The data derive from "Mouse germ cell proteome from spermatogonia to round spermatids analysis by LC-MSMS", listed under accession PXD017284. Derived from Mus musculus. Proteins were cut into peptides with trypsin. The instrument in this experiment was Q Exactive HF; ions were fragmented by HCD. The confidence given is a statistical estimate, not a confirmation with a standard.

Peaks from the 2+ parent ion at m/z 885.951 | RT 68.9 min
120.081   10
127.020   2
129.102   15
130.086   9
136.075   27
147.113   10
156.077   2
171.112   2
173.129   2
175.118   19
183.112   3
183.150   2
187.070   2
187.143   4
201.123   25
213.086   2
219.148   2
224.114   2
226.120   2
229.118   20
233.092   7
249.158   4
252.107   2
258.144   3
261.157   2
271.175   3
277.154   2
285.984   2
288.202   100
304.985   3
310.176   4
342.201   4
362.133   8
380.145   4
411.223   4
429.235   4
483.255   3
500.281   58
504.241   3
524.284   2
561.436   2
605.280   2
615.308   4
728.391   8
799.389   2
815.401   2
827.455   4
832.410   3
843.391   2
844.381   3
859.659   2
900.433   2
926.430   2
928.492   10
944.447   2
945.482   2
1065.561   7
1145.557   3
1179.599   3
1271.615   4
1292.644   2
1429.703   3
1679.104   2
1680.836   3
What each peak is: 175.118 y1 +R; 288.202 y2 +L; 500.281 y4 +PD; 615.308 y5 +D; 728.391 y6 +L; 827.455 y7 +V; 928.492 y8 +T; 1065.561 y9 +H; 1179.599 y10 +N; 1429.703 y12 +SY; 229.118 b2 +DL; 342.201 b3 +L; 429.235 b4 +S; 843.391 b7 +YNH; 944.447 b8 +T; 1271.615 b11 +VLD; 271.175 y2-NH3; 483.255 y4-NH3; 524.284 y9-H2O^2; 411.223 b4-H2O; 926.430 b8-H2O; 201.123 a2; 815.401 a7; 213.086 internal DP; 224.114 internal NH-CO; 252.107 internal NH; 136.075 imm(Y)
Assignment: DLLSYNHTVLDPDLR, probability 0.99
PTMs: none
Explained intensity: 70%
Cleavages seen: 12 of 14
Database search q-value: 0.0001
From protein: Protein SDA1 homolog (Sdad1, Q80UZ2)
Protein positions: 83-97
Organism: Mus musculus
Precursor neutral mass: 1769.887 Da
Stretches of unproven order: D1-L2, P12-D13
Probably co-isolated: YSEVFEAINITNNEK [z=2] - 147.113 y1; 380.145 b3; 504.241 y4; 832.410 y7; 1292.644 y11